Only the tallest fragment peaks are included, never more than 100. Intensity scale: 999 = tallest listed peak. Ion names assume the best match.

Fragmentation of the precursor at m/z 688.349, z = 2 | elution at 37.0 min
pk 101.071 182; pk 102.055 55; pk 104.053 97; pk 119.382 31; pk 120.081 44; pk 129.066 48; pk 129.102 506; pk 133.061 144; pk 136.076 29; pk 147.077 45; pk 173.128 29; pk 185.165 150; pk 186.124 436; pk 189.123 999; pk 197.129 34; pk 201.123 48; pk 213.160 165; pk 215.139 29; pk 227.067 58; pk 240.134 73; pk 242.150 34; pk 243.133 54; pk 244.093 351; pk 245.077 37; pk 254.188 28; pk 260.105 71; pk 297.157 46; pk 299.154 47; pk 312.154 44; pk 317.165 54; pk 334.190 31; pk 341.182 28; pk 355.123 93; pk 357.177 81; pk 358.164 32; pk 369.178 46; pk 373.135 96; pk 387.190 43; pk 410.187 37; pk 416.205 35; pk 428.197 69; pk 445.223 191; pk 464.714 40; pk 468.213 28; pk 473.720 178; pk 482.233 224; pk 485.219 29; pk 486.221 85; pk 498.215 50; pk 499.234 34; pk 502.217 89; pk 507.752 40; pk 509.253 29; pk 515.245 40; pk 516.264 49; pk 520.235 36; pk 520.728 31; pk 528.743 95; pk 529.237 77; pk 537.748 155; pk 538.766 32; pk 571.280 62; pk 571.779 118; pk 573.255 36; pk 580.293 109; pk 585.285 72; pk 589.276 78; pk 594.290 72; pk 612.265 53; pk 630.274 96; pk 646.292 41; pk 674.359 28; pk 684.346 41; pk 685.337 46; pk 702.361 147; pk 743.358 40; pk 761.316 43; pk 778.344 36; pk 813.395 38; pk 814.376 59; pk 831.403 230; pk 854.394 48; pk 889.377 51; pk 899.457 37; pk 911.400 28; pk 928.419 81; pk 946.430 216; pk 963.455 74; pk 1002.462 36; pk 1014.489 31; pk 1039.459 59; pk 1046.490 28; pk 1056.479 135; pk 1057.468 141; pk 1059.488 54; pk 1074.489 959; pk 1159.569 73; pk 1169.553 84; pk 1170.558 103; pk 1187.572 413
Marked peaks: [(189.12, "y2"), (186.12, "b2"), (317.17, "b3"), (445.22, "b4"), (589.28, "b6"), (702.36, "b7"), (831.40, "b8"), (416.21, "b8^2+"), (946.43, "b9"), (473.72, "b9^2+"), (1074.49, "b10"), (537.75, "b10^2+"), (1187.57, "b11"), (594.29, "b11^2+"), (299.15, "b3-18"), (428.20, "b4-17"), (485.22, "b5-17"), (684.35, "b7-18"), (685.34, "b7-17"), (813.40, "b8-18"), (814.38, "b8-17"), (928.42, "b9-18"), (464.71, "b9-18^2+"), (1056.48, "b10-18"), (1057.47, "b10-17"), (528.74, "b10-18^2+"), (529.24, "b10-17^2+"), (1169.55, "b11-18"), (585.29, "b11-18^2+"), (1046.49, "a10"), (173.13, "int SL-28"), (185.17, "int IV-28"), (201.12, "int SL"), (213.16, "int IV"), (215.14, "int LE-28"), (227.07, "int ED-18"), (242.15, "int QI"), (243.13, "int LE"), (244.09, "int DQ"), (245.08, "int ED"), (260.11, "int MQ"), (355.12, "int EDQ-18"), (357.18, "int DQI"), (373.14, "int EDQ"), (387.19, "int GSLE"), (486.22, "int LEDQ"), (101.07, "imm. Q"), (102.06, "imm. E"), (104.05, "imm. M"), (1170.56, "b11-18 13C")]
Best match: GKMQGSLEDQIVA
Chance of being right: 99%
Runners-up: none
PTMs: none
Theoretical neutral mass: 1374.6813 Da
Intensity explained: 70%
Bonds covered: 9 of 12
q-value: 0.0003
Neutral mass: 1374.683 Da

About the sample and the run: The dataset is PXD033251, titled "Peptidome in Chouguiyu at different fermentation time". The sample was obtained from Siniperca chuatsi. No protease step here; the peptides were measured undigested. Spectra were recorded on Q Exactive HF using HCD fragmentation.